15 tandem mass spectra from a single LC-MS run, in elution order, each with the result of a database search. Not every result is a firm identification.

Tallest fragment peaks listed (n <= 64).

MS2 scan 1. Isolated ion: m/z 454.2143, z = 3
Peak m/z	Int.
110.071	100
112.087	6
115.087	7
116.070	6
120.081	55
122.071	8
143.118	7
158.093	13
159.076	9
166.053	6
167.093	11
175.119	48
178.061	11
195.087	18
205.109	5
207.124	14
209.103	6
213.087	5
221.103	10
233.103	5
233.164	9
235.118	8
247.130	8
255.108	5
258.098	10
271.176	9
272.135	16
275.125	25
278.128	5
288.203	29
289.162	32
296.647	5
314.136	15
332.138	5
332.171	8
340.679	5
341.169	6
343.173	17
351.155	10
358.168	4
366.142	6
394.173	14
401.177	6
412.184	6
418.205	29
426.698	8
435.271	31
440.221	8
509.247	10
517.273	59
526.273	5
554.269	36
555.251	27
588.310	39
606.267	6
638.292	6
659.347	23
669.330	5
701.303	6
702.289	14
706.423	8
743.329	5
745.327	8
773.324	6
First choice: DARPN[Deamidated]M[Oxidation]AAVENR
Probability: 0.98
Explained intensity: 39%
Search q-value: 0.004
Organism: Haloferax volcanii
Precursor neutral mass: 1359.621 Da
Assigned peaks:
mz,ion
175.119,y1
289.162,y2
418.205,y3
517.273,y4
588.310,y5
659.347,y6
343.173,b3
440.221,b4
555.251,b5
278.128,b5^2
702.289,b6
773.324,b7
158.093,y1-NH3
272.135,y2-NH3
401.177,y3-NH3
638.292,b6-CH4SO
159.076,a2
745.327,a7
112.087,R-NH3 immonium

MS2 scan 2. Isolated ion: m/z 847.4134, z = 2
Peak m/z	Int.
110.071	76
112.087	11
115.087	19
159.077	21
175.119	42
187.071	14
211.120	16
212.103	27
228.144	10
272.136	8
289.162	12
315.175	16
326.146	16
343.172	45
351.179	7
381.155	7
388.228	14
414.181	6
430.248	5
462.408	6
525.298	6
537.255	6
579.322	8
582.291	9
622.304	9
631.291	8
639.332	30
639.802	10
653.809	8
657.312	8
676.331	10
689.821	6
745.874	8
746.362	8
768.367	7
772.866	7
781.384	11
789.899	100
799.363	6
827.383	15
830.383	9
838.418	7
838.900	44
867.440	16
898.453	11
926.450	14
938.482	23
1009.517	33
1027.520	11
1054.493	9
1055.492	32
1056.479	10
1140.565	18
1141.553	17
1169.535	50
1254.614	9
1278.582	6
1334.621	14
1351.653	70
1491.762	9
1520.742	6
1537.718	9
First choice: DARPNMAAVENHVNR
Probability: 0.75
Precursor neutral mass: 1692.812 Da
Assigned peaks:
mz,ion
175.119,y1
289.162,y2
388.228,y3
639.332,y5
768.367,y6
867.440,y7
938.482,y8
1009.517,y9
1140.565,y10
1351.653,y12
676.331,y12^2
789.899,y14^2
187.071,b2
343.172,b3
827.383,b8
926.450,b9
1055.492,b10
1169.535,b11
272.136,y2-NH3
622.304,y5-NH3
1334.621,y12-NH3
745.874,y13-NH3^2
781.384,y14-NH3^2
326.146,b3-NH3
159.077,a2
315.175,a3
898.453,a9
838.900,prec-NH3^2
212.103,internal PN
228.144,internal AR
351.179,internal NHV
381.155,internal ENH
414.181,internal PNMA
110.071,H immonium
112.087,R-NH3 immonium

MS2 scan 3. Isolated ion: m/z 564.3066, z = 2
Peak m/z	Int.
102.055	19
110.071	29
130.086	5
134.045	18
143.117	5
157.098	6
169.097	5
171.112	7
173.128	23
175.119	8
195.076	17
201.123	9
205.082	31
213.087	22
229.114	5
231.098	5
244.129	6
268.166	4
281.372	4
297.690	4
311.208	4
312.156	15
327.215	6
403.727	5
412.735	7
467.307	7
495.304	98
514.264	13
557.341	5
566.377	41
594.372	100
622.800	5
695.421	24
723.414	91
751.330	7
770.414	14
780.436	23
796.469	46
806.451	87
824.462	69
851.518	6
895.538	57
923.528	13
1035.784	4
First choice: RVAPAVETVAD
Probability: 0.99
Explained intensity: 82%
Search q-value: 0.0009
Precursor neutral mass: 1126.599 Da
Assigned peaks:
mz,ion
134.045,y1
205.082,y2
327.215,b3
495.304,b5
594.372,b6
297.690,b6^2
723.414,b7
824.462,b8
412.735,b8^2
923.528,b9
806.451,b8-H2O
403.727,b8-H2O^2
467.307,a5
566.377,a6
695.421,a7
796.469,a8
895.538,a9
143.117,internal VA-CO
169.097,internal AP
171.112,internal VA
173.128,internal TV-CO
201.123,internal TV
213.087,internal ET-H2O
231.098,internal ET
268.166,internal VAP
102.055,E immonium

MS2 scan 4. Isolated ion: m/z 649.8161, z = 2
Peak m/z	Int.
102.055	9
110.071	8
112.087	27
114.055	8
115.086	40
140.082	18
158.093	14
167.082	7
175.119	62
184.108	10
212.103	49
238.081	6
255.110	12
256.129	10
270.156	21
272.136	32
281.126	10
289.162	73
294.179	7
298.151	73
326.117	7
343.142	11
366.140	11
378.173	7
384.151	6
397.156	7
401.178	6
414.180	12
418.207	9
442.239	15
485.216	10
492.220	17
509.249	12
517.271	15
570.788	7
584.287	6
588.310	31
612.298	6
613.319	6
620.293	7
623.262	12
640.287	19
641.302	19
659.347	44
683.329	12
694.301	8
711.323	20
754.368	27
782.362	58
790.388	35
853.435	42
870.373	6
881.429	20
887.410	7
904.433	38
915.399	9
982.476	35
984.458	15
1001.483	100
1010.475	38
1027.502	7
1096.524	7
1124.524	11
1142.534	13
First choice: D[Dehydrated]ARPSMAAVENR
Probability: 0.65
Next best: DARPS[Dehydrated]MAAVENR, probability 0.20
Precursor neutral mass: 1297.618 Da
Assigned peaks for the first candidate:
mz,ion
175.119,y1
289.162,y2
418.207,y3
517.271,y4
588.310,y5
659.347,y6
790.388,y7
509.249,b5
640.287,b6
711.323,b7
782.362,b8
881.429,b9
1010.475,b10
1124.524,b11
158.093,y1-NH3
272.136,y2-NH3
401.178,y3-NH3
492.220,b5-NH3
623.262,b6-NH3
694.301,b7-NH3
683.329,a7
754.368,a8
853.435,a9
982.476,a10
1096.524,a11
641.302,prec-NH3^2
102.055,E immonium
112.087,R-NH3 immonium

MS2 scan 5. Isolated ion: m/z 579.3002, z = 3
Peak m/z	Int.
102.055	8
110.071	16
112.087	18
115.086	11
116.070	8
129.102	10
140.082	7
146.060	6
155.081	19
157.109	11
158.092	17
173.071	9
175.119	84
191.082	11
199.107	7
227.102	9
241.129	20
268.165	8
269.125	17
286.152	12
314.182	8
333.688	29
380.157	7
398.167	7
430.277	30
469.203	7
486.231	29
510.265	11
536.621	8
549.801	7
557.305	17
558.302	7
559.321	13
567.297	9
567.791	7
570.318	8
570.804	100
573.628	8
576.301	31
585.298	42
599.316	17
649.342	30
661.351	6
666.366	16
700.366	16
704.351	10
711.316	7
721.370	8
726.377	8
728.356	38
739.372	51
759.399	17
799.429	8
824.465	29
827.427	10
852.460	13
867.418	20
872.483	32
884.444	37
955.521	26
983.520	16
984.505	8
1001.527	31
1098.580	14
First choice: EREAVPGLW[Dioxidation]ATYRR
Probability: 0.90
Explained intensity: 49%
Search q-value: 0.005
Organism: Haloferax volcanii
Precursor neutral mass: 1734.879 Da
Assigned peaks:
mz,ion
175.119,y1
666.366,y5
333.688,y5^2
884.444,y6
576.301,y9^2
661.351,y11^2
286.152,b2
486.231,b4
585.298,b5
739.372,b7
852.460,b8
157.109,y1-H2O
158.092,y1-NH3
649.342,y5-NH3
867.418,y6-NH3
567.791,y9-NH3^2
269.125,b2-NH3
398.167,b3-NH3
469.203,b4-NH3
102.055,a1
557.305,a5
824.465,a8
573.628,prec-NH3^3
155.081,internal PG
268.165,internal AVP
112.087,R-NH3 immonium

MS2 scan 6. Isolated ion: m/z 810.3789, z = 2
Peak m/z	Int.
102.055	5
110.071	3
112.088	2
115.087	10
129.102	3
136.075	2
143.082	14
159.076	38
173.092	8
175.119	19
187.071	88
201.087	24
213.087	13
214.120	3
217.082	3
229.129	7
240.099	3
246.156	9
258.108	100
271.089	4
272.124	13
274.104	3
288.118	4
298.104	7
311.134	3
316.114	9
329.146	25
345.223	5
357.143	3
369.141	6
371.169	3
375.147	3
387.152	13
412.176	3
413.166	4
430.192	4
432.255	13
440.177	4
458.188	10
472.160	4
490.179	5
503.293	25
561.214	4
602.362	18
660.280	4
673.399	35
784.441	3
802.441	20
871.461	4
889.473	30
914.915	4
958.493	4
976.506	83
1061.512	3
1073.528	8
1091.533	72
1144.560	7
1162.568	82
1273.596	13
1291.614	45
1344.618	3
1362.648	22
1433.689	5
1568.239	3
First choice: DAAAEADSSEAVASVAR
Probability: 0.75
Precursor neutral mass: 1618.743 Da
Assigned peaks:
mz,ion
175.119,y1
246.156,y2
345.223,y3
432.255,y4
503.293,y5
602.362,y6
673.399,y7
802.441,y8
889.473,y9
976.506,y10
1091.533,y11
1162.568,y12
1291.614,y13
1362.648,y14
1433.689,y15
187.071,b2
258.108,b3
329.146,b4
458.188,b5
229.129,y2-NH3
871.461,y9-H2O
958.493,y10-H2O
1073.528,y11-H2O
1144.560,y12-H2O
1273.596,y13-H2O
240.099,b3-H2O
311.134,b4-H2O
440.177,b5-H2O
159.076,a2
430.192,a5
115.087,internal AA-CO
143.082,internal AA
173.092,internal AE-CO
201.087,internal AE
214.120,internal AAA
217.082,internal SE
272.124,internal AAE
274.104,internal ADS
288.118,internal SEA
298.104,internal EAD-H2O
316.114,internal EAD
387.152,internal AEAD
102.055,E immonium
112.088,R-NH3 immonium

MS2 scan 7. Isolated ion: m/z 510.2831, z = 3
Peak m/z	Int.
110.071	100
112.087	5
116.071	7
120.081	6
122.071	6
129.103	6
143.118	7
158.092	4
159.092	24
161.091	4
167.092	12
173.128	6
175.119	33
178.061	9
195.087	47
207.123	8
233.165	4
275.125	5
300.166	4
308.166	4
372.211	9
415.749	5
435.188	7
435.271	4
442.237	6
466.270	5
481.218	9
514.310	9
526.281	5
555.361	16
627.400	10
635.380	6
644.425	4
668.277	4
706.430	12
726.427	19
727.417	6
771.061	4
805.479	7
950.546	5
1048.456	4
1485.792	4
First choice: GHIGLTSHGNPGLIR
Probability: 0.90
Explained intensity: 53%
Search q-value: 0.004
Precursor neutral mass: 1527.827 Da
Assigned peaks:
mz,ion
175.119,y1
555.361,y5
726.427,y7
526.281,y10^2
195.087,b2
308.166,b3
158.092,y1-NH3
167.092,a2
110.071,H immonium
112.087,R-NH3 immonium

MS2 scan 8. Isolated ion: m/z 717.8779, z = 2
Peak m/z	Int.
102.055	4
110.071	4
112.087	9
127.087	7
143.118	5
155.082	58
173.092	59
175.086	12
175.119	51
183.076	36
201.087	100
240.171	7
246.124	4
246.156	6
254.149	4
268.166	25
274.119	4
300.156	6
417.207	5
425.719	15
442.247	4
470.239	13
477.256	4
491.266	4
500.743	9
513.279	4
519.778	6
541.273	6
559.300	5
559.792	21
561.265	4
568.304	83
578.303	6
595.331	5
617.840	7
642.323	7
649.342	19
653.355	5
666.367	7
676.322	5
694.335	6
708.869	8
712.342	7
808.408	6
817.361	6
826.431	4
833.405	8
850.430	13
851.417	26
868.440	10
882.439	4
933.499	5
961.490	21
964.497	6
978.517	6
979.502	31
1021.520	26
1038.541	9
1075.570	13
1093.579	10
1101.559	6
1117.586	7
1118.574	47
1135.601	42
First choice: EAVPGLW[Oxidation]ATYRR
Probability: 0.90
Explained intensity: 80%
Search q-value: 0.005
Organism: Haloferax volcanii
Precursor neutral mass: 1433.741 Da
Assigned peaks:
mz,ion
175.119,y1
595.331,y4
666.367,y5
868.440,y6
491.266,y7^2
1038.541,y8
519.778,y8^2
1135.601,y9
568.304,y9^2
617.840,y10^2
653.355,y11^2
201.087,b2
300.156,b3
477.256,y3-NH3
578.303,y4-NH3
649.342,y5-NH3
850.430,y6-H2O
851.417,y6-NH3
425.719,y6-H2O^2
964.497,y7-NH3
1021.520,y8-NH3
1117.586,y9-H2O
1118.574,y9-NH3
559.300,y9-H2O^2
559.792,y9-NH3^2
183.076,b2-H2O
102.055,a1
173.092,a2
708.869,prec-H2O^2
127.087,internal PG-CO
155.082,internal PG
246.124,internal W[Oxidation]A-CO
254.149,internal VPG
268.166,internal AVP
274.119,internal W[Oxidation]A
470.239,internal PGLW[Oxidation]
541.273,internal PGLW[Oxidation]A
642.323,internal PGLW[Oxidation]AT
112.087,R-NH3 immonium

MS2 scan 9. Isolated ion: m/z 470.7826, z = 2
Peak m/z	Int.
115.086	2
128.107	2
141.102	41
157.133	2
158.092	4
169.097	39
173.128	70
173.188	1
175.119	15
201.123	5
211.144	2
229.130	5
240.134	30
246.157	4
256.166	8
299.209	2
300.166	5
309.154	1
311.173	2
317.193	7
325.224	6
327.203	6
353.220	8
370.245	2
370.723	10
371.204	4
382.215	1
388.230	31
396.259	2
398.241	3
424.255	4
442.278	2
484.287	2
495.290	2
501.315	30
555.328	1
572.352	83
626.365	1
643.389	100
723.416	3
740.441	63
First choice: SLPAALAAAR
Probability: 0.99
Explained intensity: 95%
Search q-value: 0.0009
Organism: Haloferax volcanii
Precursor neutral mass: 939.551 Da
Assigned peaks:
mz,ion
175.119,y1
246.157,y2
317.193,y3
388.230,y4
501.315,y5
572.352,y6
643.389,y7
740.441,y8
370.723,y8^2
201.123,b2
158.092,y1-NH3
229.130,y2-NH3
300.166,y3-NH3
371.204,y4-NH3
484.287,y5-NH3
555.328,y6-NH3
626.365,y7-NH3
723.416,y8-NH3
173.128,a2
141.102,internal PA-CO
169.097,internal PA
211.144,internal LP
240.134,internal PAA
256.166,internal AAL
327.203,internal AALA
353.220,internal LPAA
424.255,internal PAALA
495.290,internal PAALAA

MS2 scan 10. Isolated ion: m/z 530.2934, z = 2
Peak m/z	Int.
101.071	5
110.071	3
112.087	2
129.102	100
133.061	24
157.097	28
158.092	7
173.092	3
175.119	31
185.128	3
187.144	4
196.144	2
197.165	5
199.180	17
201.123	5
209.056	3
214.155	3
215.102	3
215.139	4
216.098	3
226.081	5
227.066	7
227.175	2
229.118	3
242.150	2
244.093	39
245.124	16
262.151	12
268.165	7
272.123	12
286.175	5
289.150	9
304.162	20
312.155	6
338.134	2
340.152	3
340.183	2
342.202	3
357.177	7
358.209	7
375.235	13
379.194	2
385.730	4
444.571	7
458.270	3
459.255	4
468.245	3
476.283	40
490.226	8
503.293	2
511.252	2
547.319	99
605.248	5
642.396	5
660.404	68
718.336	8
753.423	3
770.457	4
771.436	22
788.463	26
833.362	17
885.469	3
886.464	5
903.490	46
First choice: GVDQLATLSR
Probability: 0.75
Precursor neutral mass: 1058.572 Da
Assigned peaks:
mz,ion
175.119,y1
262.151,y2
375.235,y3
476.283,y4
547.319,y5
660.404,y6
788.463,y7
903.490,y8
157.097,b2
272.123,b3
885.469,b9
158.092,y1-NH3
245.124,y2-NH3
358.209,y3-NH3
458.270,y4-H2O
459.255,y4-NH3
642.396,y6-H2O
770.457,y7-H2O
771.436,y7-NH3
385.730,y7-H2O^2
886.464,y8-NH3
129.102,a2
173.092,internal AT
185.128,internal LA
187.144,internal TL-CO
201.123,internal LS
214.155,internal QL-CO
215.102,internal VD
215.139,internal TL
216.098,internal DQ-CO
242.150,internal QL
244.093,internal DQ
268.165,internal LAT-H2O
286.175,internal LAT
357.177,internal DQL
101.071,Q immonium
112.087,R-NH3 immonium

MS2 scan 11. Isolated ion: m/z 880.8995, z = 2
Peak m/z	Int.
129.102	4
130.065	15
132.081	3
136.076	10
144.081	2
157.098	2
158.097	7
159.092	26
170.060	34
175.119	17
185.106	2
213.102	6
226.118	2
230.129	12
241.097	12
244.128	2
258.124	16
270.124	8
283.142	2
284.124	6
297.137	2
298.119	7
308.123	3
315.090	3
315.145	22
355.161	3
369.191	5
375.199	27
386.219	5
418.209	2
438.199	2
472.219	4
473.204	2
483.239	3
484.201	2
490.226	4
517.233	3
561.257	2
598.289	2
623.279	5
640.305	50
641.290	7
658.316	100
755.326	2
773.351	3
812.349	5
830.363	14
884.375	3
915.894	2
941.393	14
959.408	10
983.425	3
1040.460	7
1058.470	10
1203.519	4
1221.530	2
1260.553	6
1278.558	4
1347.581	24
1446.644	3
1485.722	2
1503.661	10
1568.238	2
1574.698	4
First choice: WAGVS[Dehydrated]GYVEGDPADAER
Probability: 0.45
Next best: WAGVSGYVE[Dehydrated]GDPADAER, probability 0.25; WAGVSGYVEGD[Dehydrated]PADAER, probability 0.10
Precursor neutral mass: 1759.784 Da
Assigned peaks for the first candidate:
mz,ion
175.119,y1
375.199,y3
490.226,y4
561.257,y5
658.316,y6
773.351,y7
830.363,y8
959.408,y9
1058.470,y10
1221.530,y11
1278.558,y12
1347.581,y13
1446.644,y14
1503.661,y15
1574.698,y16
258.124,b2
315.145,b3
483.239,b5
472.219,y4-H2O
473.204,y4-NH3
640.305,y6-H2O
641.290,y6-NH3
755.326,y7-H2O
812.349,y8-H2O
941.393,y9-H2O
1040.460,y10-H2O
1203.519,y11-H2O
1260.553,y12-H2O
297.137,b3-H2O
230.129,a2
129.102,internal GV-CO
157.098,internal GV
226.118,internal GVS[Dehydrated]
283.142,internal GVS[Dehydrated]G
284.124,internal DPA
355.161,internal PADA
484.201,internal PADAE
136.076,Y immonium
159.092,W immonium

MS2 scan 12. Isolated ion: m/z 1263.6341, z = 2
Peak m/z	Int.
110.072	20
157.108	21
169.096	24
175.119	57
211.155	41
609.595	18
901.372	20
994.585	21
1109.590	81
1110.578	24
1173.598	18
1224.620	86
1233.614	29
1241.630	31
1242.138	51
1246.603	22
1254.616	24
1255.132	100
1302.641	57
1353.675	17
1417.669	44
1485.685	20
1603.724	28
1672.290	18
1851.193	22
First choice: RVAPAVETVADDETHGSTW[Oxidation]ISLR
Probability: 0.35
Precursor neutral mass: 2525.254 Da
Assigned peaks:
mz,ion
175.119,y1
1173.598,y10
1302.641,y11
1417.669,y12
1603.724,y14
1109.590,b11
1224.620,b12
157.108,y1-H2O
1254.616,prec-H2O^2
169.096,internal AP
110.072,H immonium

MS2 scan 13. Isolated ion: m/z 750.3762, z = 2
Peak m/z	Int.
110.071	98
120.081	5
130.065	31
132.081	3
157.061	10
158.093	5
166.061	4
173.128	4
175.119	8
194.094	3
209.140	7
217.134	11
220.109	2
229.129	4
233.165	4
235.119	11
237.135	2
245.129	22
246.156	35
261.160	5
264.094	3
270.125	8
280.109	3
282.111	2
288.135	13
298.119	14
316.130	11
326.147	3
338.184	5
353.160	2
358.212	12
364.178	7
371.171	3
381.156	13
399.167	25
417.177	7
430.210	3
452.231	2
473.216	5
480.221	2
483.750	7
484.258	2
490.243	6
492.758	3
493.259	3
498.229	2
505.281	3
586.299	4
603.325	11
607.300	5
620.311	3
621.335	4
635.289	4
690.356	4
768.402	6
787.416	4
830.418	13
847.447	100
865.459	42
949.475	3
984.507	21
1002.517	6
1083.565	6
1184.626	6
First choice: unidentified
Precursor neutral mass: 1498.738 Da

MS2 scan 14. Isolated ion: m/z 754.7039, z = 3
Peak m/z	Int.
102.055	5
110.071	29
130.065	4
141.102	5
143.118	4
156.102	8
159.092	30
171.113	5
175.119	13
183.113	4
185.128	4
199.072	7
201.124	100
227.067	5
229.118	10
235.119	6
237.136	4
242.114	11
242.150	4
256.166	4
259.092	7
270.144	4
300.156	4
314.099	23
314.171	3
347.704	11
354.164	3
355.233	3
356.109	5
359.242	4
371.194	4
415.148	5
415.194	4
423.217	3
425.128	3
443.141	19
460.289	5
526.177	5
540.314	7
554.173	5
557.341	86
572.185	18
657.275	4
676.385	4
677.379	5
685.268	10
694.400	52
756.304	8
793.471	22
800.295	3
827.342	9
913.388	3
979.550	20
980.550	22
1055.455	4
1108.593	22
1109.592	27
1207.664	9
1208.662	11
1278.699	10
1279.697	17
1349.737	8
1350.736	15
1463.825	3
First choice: DID[Dehydrated]TDEELAAVEWVHPTAIR
Probability: 0.30
Next best: DIDTD[Dehydrated]EELAAVEWVHPTAIR, probability 0.25; DIDT[Dehydrated]DEELAAVEWVHPTAIR, probability 0.10; DIDTDE[Dehydrated]ELAAVEWVHPTAIR, probability 0.10
Precursor neutral mass: 2261.090 Da
Assigned peaks for the first candidate:
mz,ion
175.119,y1
359.242,y3
460.289,y4
557.341,y5
694.400,y6
347.704,y6^2
793.471,y7
979.550,y8
1108.593,y9
1207.664,y10
1278.699,y11
1349.737,y12
229.118,b2
800.295,b7
913.388,b8
1055.455,b10
540.314,y5-NH3
676.385,y6-H2O
677.379,y6-NH3
201.124,a2
143.118,internal AV-CO
171.113,internal AV
185.128,internal LA
199.072,internal D[Dehydrated]T
235.119,internal HP
237.136,internal VH
242.150,internal AAV
256.166,internal LAA
259.092,internal EE
270.144,internal PTA
300.156,internal AVE
314.099,internal D[Dehydrated]TD
314.171,internal ELA
355.233,internal LAAV
371.194,internal AAVE
423.217,internal WVH
443.141,internal D[Dehydrated]TDE
102.055,E immonium
110.071,H immonium
159.092,W immonium
980.550,y8 13C
1109.592,y9 13C
1208.662,y10 13C

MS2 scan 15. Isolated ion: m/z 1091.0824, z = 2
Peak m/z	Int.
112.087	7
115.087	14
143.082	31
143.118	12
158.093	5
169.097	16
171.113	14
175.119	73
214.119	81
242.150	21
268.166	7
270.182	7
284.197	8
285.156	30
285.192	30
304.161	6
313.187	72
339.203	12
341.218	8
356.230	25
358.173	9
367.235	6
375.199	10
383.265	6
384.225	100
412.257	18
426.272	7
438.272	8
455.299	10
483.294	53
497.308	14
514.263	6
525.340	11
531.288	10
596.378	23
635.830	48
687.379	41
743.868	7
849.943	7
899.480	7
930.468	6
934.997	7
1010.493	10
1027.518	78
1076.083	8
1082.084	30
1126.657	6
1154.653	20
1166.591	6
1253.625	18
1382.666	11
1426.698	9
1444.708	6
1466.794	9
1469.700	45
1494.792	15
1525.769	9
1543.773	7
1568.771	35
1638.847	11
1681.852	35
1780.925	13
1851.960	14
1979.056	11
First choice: AAAVAVLVSESRPGGEGVGVAER
Probability: 0.99
Explained intensity: 85%
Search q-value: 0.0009
Precursor neutral mass: 2180.150 Da
Assigned peaks:
mz,ion
175.119,y1
304.161,y2
375.199,y3
531.288,y5
687.379,y7
930.468,y10
1027.518,y11
514.263,y11^2
635.830,y13^2
743.868,y15^2
849.943,y17^2
899.480,y18^2
934.997,y19^2
143.082,b2
214.119,b3
313.187,b4
384.225,b5
483.294,b6
596.378,b7
1154.653,b12
1494.792,b16
158.093,y1-NH3
358.173,y3-NH3
1010.493,y11-NH3
1166.591,y12-NH3
1253.625,y13-NH3
1382.666,y14-NH3
1469.700,y15-NH3
1568.771,y16-NH3
1681.852,y17-NH3
1780.925,y18-NH3
1851.960,y19-NH3
115.087,a2
285.192,a4
356.230,a5
455.299,a6
1126.657,a12
1466.794,a16
1082.084,prec-H2O^2
143.118,internal AV-CO
171.113,internal AV
242.150,internal AAV
270.182,internal VAV
284.197,internal AVL
341.218,internal AVAV
383.265,internal VAVL
112.087,R-NH3 immonium

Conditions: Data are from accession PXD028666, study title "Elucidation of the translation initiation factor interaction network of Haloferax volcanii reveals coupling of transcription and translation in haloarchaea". Biological source: Haloferax volcanii. Nickel-chelating Sepharose affinity eluates dialyzed, trypsin digested, C18 desalted; nanoLC on 50 cm C18 column, Orbitrap Velos Pro, data-dependent CID or HCD MS/MS; Proteome Discoverer SEQUEST search. The sample: material: cytoplasmic extract, nickel affinity eluate; extract: His6-tag co-affinity isolation, tryptic digest. The sample was digested using trypsin. Setup: LTQ Orbitrap Velos, HCD.